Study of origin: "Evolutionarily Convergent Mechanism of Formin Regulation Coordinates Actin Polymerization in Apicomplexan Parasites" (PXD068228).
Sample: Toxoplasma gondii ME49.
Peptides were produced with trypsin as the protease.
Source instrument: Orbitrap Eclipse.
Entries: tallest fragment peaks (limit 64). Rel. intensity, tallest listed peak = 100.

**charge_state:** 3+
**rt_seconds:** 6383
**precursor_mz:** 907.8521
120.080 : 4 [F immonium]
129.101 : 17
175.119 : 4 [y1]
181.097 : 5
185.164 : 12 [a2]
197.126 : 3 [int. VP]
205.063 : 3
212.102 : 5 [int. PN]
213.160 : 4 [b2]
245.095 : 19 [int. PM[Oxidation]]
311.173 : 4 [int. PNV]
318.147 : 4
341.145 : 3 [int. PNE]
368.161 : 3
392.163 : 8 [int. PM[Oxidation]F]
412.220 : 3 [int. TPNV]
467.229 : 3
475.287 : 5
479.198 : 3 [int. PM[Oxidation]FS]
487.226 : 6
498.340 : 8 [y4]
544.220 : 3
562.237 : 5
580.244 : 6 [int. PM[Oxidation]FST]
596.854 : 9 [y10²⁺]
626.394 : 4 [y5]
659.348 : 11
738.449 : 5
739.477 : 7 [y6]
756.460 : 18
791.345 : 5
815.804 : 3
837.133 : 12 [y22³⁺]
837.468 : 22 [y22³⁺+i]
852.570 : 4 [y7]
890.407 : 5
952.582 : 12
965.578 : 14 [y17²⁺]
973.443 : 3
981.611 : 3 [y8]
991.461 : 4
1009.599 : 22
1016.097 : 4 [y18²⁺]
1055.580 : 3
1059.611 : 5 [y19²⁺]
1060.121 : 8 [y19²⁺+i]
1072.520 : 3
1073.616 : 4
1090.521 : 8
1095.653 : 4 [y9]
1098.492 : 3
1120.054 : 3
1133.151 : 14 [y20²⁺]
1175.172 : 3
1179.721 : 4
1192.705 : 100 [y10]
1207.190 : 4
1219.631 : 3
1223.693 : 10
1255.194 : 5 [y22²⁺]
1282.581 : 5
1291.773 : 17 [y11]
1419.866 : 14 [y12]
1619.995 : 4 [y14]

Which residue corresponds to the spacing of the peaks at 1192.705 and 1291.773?
The residue matching the gap of 99.068 is valine (V), residue mass 99.068.

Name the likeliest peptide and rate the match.
IVPM[Oxidation]FSTPNVTVKVPNELLQPLLR, 99%